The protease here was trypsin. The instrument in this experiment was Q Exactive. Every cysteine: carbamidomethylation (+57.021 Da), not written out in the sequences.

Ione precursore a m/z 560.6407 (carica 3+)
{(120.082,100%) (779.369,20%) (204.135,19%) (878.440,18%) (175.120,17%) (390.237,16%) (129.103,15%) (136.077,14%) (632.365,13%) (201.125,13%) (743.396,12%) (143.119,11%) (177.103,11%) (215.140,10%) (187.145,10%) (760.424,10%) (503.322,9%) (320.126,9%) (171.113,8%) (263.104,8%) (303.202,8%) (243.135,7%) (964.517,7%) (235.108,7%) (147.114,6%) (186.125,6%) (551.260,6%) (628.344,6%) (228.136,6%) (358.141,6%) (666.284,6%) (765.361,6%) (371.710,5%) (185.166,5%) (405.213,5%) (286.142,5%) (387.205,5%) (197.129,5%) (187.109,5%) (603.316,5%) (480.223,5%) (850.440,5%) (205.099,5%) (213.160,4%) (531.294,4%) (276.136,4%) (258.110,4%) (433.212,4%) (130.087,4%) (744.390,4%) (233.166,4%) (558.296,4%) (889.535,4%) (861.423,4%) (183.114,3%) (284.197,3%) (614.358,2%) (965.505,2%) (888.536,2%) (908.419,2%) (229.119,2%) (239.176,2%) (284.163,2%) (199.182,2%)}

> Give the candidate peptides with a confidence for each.
FDGILGLGFQEISVGK [99%]

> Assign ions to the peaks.
| m/z | ion |
|---|---|
| 147.114 | y1 |
| 204.135 | y2 |
| 303.202 | y3 |
| 390.237 | y4 |
| 503.322 | y5 |
| 632.365 | y6 |
| 760.424 | y7 |
| 964.517 | y9 |
| 263.104 | b2 |
| 320.126 | b3 |
| 433.212 | b4 |
| 603.316 | b6 |
| 129.103 | y1-H2O |
| 130.087 | y1-NH3 |
| 186.125 | y2-H2O |
| 187.109 | y2-NH3 |
| 614.358 | y6-H2O |
| 743.396 | y7-NH3 |
| 371.710 | y7-H2O²⁺ |
| 235.108 | a2 |
| 405.213 | a4 |
| 143.119 | int(GI-CO) |
| 171.113 | int(GI) |
| 177.103 | int(GF-CO) |
| 183.114 | int(IS-H2O) |
| 201.125 | int(IS) |
| 205.099 | int(GF) |
| 215.140 | int(EI-CO) |
| 228.136 | int(GLG) |
| 243.135 | int(EI) |
| 258.110 | int(QE) |
| 276.136 | int(FQ) |
| 284.197 | int(GIL) |
| 286.142 | int(DGI) |
| 120.082 | Imm-F |

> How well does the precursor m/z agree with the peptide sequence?
m/z calculated: 560.6383. Resulting error: +4.3 ppm.

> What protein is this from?
Aspartic proteinase A1 (APA1, O65390), residues 186 to 201; number of other genes with the same peptide: 3.

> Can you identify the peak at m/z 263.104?
The peak at m/z 263.104 is the ion b2, which here means the first 2 residues (FD), charge 1+.

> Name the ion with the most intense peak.
The ion at m/z 120.082 is Imm-F, corresponding to the immonium ion of phenylalanine.